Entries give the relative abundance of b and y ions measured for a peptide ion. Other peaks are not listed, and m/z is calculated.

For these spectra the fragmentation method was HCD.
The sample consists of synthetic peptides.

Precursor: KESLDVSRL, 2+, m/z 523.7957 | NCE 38
789.446 [100%] "y7"
918.489 [87%] "y8"
474.303 [51%] "y4"
589.330 [34%] "y5"
702.414 [14%] "y6"
132.102 [13%] "y1"
258.145 [11%] "b2"
375.235 [7%] "y3"
573.288 [5%] "b5"

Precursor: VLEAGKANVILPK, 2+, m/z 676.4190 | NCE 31
244.166 [100%] "y2"
213.160 [25%] "b2"
570.343 [19%] "y11++"
1108.672 [18%] "b11"
357.250 [16%] "y3"
882.504 [16%] "b9"
939.599 [16%] "y9"
995.588 [16%] "b10"
1010.636 [15%] "y10"
1139.678 [15%] "y11"
626.885 [13%] "y12++"
754.482 [12%] "y7"
783.436 [12%] "b8"
342.202 [11%] "b3"
505.821 [10%] "y10++"
147.113 [9%] "y1"
413.239 [4%] "b4"
669.393 [4%] "b7"
683.445 [4%] "y6"
598.356 [3%] "b6"
441.756 [2%] "b9++"
470.261 [2%] "b5"
470.334 [2%] "y4"

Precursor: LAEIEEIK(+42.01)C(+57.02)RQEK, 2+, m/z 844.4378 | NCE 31
314.171 [100%] "b3"
1261.620 [83%] "y9"
890.451 [73%] "y6"
1132.578 [64%] "y8"
185.128 [63%] "b2"
687.856 [48%] "y10++"
1003.535 [42%] "y7"
752.377 [40%] "y11++"
720.346 [37%] "y5"
787.896 [37%] "y12++"
1374.705 [23%] "y10"
631.314 [12%] "y9++"
427.255 [11%] "b4"
685.340 [11%] "b6"
556.298 [10%] "b5"
560.315 [10%] "y4"
502.271 [8%] "y7++"
566.793 [8%] "y8++"

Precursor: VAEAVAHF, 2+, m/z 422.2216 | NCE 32
303.145 [100%] "y2"
171.113 [49%] "b2"
374.182 [46%] "y3"
744.367 [30%] "y7"
544.288 [28%] "y5"
673.330 [24%] "y6"
166.086 [23%] "y1"
473.251 [15%] "y4"
300.155 [12%] "b3"
371.193 [8%] "b4"
237.129 [3%] "y4++"

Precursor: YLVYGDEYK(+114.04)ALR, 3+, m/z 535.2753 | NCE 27
614.801 [100%] "y9++"
664.336 [86%] "y10++"
277.155 [60%] "b2"
1065.532 [56%] "y8"
359.240 [27%] "y3"
533.270 [27%] "y8++"
601.378 [24%] "y4"
764.441 [20%] "y5"
720.878 [16%] "y11++"
175.119 [13%] "y1"
1228.596 [13%] "y9"
376.223 [11%] "b3"
288.203 [10%] "y2"
893.484 [10%] "y6"
1008.511 [10%] "y7"
504.759 [7%] "y7++"
382.724 [6%] "y5++"
301.193 [3%] "y4++"
840.377 [3%] "b7"
447.246 [2%] "y6++"
539.286 [2%] "b4"
711.335 [1%] "b6"
1003.441 [1%] "b8"

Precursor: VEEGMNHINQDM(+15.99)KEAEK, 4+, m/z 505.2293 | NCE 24
597.266 [100%] "y15+++"
634.272 [51%] "b11++"
640.281 [45%] "y16+++"
229.118 [30%] "b2"
554.252 [22%] "y14+++"
376.186 [13%] "y6++"
554.751 [4%] "y9++"
611.293 [4%] "y10++"
830.875 [4%] "y14++"
147.113 [2%] "y1"
358.161 [2%] "b3"
679.822 [2%] "y11++"
736.844 [2%] "y12++"
491.565 [1%] "y12+++"
535.245 [1%] "y13+++"

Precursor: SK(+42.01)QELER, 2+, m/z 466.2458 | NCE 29
674.347 [100%] "y5"
258.145 [35%] "b2"
546.288 [30%] "y4"
417.246 [13%] "y3"
422.730 [12%] "y6++"
175.119 [11%] "y1"
304.162 [7%] "y2"
386.203 [6%] "b3"
515.246 [2%] "b4"
844.452 [2%] "y6"

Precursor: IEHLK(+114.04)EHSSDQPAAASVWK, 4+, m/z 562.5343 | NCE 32
709.837 [100%] "b11++"
661.367 [67%] "y6"
333.192 [30%] "y2"
645.807 [30%] "b10++"
590.330 [25%] "y5"
519.293 [20%] "y4"
732.404 [19%] "y7"
380.193 [17%] "b3"
415.232 [15%] "y8++"
829.457 [9%] "y8"
147.113 [8%] "y1"
493.277 [7%] "b4"
793.882 [5%] "b13++"
243.134 [4%] "b2"
432.261 [4%] "y3"
430.874 [3%] "b10+++"
473.560 [3%] "b11+++"
501.262 [3%] "b7++"
544.778 [3%] "b8++"
553.269 [3%] "b14+++"
588.294 [2%] "b9++"
735.415 [2%] "b5"
864.457 [2%] "b6"

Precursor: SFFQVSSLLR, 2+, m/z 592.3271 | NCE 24
575.351 [100%] "y5"
475.277 [91%] "y8++"
674.420 [77%] "y6"
235.108 [62%] "b2"
802.478 [46%] "y7"
949.547 [40%] "y8"
382.176 [24%] "b3"
510.235 [21%] "b4"
488.319 [19%] "y4"
609.303 [16%] "b5"
175.119 [8%] "y1"
288.203 [8%] "y2"
401.743 [6%] "y7++"
401.287 [5%] "y3"
548.811 [5%] "y9++"
696.335 [2%] "b6"

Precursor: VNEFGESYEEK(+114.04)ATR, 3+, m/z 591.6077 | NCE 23
642.297 [100%] "y10++"
780.352 [92%] "y12++"
715.831 [89%] "y11++"
837.374 [64%] "y13++"
214.119 [50%] "b2"
343.161 [25%] "b3"
549.265 [22%] "y8++"
347.204 [15%] "y3"
718.384 [15%] "y5"
847.427 [15%] "y6"
589.342 [12%] "y4"
276.167 [10%] "y2"
613.786 [10%] "y9++"
1097.522 [9%] "y8"
505.749 [7%] "y7++"
175.119 [6%] "y1"
1010.490 [6%] "y7"
424.217 [5%] "y6++"
359.696 [4%] "y5++"
490.230 [4%] "b4"
1283.586 [4%] "y10"
295.174 [3%] "y4++"
763.326 [3%] "b7"
676.294 [2%] "b6"
926.389 [1%] "b8"
1226.565 [1%] "y9"
1430.655 [1%] "y11"

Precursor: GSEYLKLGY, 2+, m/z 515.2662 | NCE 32
480.282 [100%] "y4"
593.366 [78%] "y5"
756.429 [54%] "y6"
182.081 [36%] "y1"
145.061 [31%] "b2"
239.103 [27%] "y2"
274.103 [18%] "b3"
352.187 [16%] "y3"
885.472 [12%] "y7"
437.167 [6%] "b4"
848.451 [6%] "b8"
791.430 [5%] "b7"
378.718 [4%] "y6++"
550.251 [4%] "b5"
297.186 [3%] "y5++"
424.729 [2%] "b8++"
678.346 [1%] "b6"

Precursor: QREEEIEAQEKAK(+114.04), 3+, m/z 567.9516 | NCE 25
672.295 [100%] "b5"
457.714 [89%] "b7++"
785.379 [87%] "b6"
788.426 [82%] "y6"
589.330 [77%] "y4"
914.421 [68%] "b7"
717.389 [65%] "y5"
493.233 [40%] "b8++"
394.717 [37%] "y6++"
917.469 [33%] "y7"
460.288 [30%] "y3"
985.458 [25%] "b8"
721.350 [24%] "b12++"
393.193 [22%] "b6++"
359.198 [19%] "y5++"
261.156 [16%] "y1"
336.651 [15%] "b5++"
557.262 [15%] "b9++"
459.238 [12%] "y7++"
332.193 [10%] "y2"
621.784 [10%] "b10++"
685.831 [5%] "b11++"
515.780 [4%] "y8++"
787.394 [4%] "y12++"
1242.560 [4%] "b10"
1113.517 [3%] "b9"
285.167 [2%] "b2"
414.210 [2%] "b3"
1030.553 [1%] "y8"